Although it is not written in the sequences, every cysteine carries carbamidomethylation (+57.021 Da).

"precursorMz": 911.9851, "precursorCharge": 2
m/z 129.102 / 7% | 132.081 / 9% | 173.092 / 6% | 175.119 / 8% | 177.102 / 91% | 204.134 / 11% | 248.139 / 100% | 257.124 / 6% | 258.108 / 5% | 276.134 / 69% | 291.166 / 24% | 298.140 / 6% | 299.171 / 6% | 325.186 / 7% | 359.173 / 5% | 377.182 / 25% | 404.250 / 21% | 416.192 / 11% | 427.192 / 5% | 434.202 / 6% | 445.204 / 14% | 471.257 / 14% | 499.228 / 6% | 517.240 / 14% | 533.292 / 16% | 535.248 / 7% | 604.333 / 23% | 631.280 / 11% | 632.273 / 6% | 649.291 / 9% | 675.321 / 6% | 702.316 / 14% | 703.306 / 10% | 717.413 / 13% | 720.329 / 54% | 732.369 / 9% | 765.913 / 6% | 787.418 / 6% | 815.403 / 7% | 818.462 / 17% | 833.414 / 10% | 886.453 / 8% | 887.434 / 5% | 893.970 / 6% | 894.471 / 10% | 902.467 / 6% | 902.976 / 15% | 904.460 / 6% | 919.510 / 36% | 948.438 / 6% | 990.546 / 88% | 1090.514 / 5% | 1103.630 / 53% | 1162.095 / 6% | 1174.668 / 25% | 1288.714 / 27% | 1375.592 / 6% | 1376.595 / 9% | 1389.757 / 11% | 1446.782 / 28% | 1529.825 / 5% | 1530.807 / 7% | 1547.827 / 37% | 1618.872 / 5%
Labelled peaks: none made
Proposed peptides: not identified
Measured neutral mass: 1821.956 Da

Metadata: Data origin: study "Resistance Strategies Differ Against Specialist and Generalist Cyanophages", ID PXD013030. Recorded for this sample: organism: Synechococcus; treatment: cyanophage infection. enzyme=trypsin. Instrument: Q Exactive; fragmentation: HCD.